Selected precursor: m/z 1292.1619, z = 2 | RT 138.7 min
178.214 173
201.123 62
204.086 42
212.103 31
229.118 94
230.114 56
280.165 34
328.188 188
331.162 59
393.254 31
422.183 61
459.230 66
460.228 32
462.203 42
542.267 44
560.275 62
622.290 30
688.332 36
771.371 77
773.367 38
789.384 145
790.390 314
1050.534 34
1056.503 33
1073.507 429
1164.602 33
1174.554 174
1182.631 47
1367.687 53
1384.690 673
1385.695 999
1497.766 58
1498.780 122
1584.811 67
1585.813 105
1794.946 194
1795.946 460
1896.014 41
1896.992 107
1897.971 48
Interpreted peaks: none made
Shortlist: none found

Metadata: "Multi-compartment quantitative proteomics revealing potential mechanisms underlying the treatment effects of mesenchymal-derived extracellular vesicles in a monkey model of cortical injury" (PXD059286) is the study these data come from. The sample under study is from Macaca mulatta. Sample details: material: depleted plasma; health: cortical injury of primary motor cortex; time: 14 days after injury (before second infusion). The digesting enzyme was trypsin. Instrument: Orbitrap Fusion Lumos, HCD.